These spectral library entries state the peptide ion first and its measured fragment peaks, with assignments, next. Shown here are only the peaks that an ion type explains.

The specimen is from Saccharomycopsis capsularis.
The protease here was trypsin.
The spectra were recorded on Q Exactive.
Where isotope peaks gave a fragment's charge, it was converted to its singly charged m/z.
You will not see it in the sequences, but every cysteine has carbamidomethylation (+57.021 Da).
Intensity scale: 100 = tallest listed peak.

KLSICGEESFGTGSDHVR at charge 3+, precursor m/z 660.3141
102.055 12.5 E immonium
110.071 16.2 H immonium
120.080 100.0 F immonium
131.081 6.6 internal GT-28
133.043 8.2 C(cam) immonium
141.065 6.9 internal GT-18
159.075 6.1 internal GT
173.128 7.0 internal LS-28
175.118 16.5 y1
187.070 4.7 internal GE
201.122 4.4 internal LS
205.096 2.6 internal FG
206.126 4.6 y3^2
218.058 3.8 internal CG
224.175 2.8 b2-18
242.184 4.8 b2
274.187 5.0 y2
347.100 8.1 internal CGE
377.184 4.7 y7-18^2
386.189 8.9 y7^2
411.244 35.8 y3
442.298 4.3 b4
476.143 4.1 internal CGEE
526.267 6.2 y4
602.330 3.3 b5
613.296 8.1 y5
670.323 50.5 y6
771.366 13.6 y7
788.384 6.7 b7
810.378 22.8 y8-18
828.391 66.4 y8
917.425 8.0 b8
975.455 4.5 y9
986.440 15.8 b9-18
1004.469 10.9 b9
1062.493 3.1 y10
Match confidence: 99%

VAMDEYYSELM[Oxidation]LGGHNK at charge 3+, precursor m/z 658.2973
102.055 6.8 E immonium
104.053 27.2 M immonium
110.071 22.2 H immonium
129.102 33.7 y1-18
130.086 14.1 y1-17
136.075 98.0 Y immonium
143.117 100.0 a2
147.112 22.5 y1
171.112 62.4 b2
199.070 4.4 internal SE-18
217.082 11.1 internal SE
219.079 10.7 internal MD-28
228.133 10.3 internal LGG
233.129 9.5 internal LM[Oxidation]-28
245.075 31.8 internal DE
247.073 30.2 internal MD
261.126 7.2 internal LM[Oxidation]
261.155 7.8 y2
265.117 9.5 internal EY-28
293.113 4.6 internal EY
318.111 8.1 internal AMD
376.116 23.8 internal MDE
398.214 5.0 y3
408.138 10.9 internal DEY
455.236 8.2 y4
512.259 26.1 y5
625.338 12.0 y6
714.331 4.4 y12^2
772.368 11.2 y7
1101.519 13.6 y10
Match confidence: 99%

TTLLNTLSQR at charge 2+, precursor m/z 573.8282
101.071 9.2 Q immonium
158.092 5.1 y1-17
175.107 23.7 a2
175.119 16.2 y1
185.091 48.7 b2-18
187.143 9.7 internal TL-28
199.180 22.3 internal LL-28
201.123 4.6 internal LS
203.102 29.1 b2
215.137 10.7 internal TL
216.096 8.0 internal NT
227.174 5.3 internal LL
228.133 5.7 internal LN
286.148 4.2 y2-17
298.175 62.4 b3-18
303.176 4.3 y2
316.185 10.2 b3
373.180 8.1 y3-17
390.209 17.5 y3
503.289 19.9 y4
604.338 29.4 y5
700.370 7.3 y6-18
701.354 14.5 y6-17
718.379 100.0 y6
814.435 10.3 y7-17
831.463 69.2 y7
944.546 41.2 y8
Match confidence: 99%

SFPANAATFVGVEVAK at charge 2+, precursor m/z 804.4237
120.081 39.3 F immonium
129.102 48.8 y1-18
130.086 32.6 y1-17
147.113 60.6 y1
207.112 100.0 a2
218.150 32.0 y2
235.108 23.1 b2
317.217 16.1 y3
446.261 21.3 y4
602.348 59.7 y6
701.414 31.9 y7
848.484 34.1 y8
949.534 95.2 y9
1020.568 63.0 y10
1091.599 30.7 y11
1205.643 25.4 y12
1355.713 31.2 y14-18
1373.732 43.1 y14
Match confidence: 99%